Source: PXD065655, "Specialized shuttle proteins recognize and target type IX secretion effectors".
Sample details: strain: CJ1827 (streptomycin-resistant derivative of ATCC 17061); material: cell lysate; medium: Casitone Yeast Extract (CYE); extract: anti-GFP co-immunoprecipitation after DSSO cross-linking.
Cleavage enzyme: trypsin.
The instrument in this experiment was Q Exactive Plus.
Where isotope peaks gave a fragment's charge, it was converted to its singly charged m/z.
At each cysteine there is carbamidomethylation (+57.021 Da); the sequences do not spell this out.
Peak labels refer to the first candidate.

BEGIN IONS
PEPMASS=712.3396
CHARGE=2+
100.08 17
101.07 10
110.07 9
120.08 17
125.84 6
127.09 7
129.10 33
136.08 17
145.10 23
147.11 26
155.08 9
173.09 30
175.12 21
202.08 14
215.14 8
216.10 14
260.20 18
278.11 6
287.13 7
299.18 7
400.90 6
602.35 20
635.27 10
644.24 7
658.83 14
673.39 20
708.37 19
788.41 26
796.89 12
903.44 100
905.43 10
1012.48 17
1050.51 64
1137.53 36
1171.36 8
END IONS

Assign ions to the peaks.
y1 = 147.11, y2 = 260.20, y5 = 602.35, y6 = 673.39, y7 = 788.41, y8 = 903.44, y9 = 1050.51, y10 = 1137.53, b2 = 173.09, b3 = 287.13, y1-H2O = 129.10, b2-H2O = 155.08, a2 = 145.10, internal NS = 202.08, internal TN = 216.10, F immonium = 120.08

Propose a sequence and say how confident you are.
1) ATNSFDDANEVLK | very strong

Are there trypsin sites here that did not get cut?
Missed sites: 0.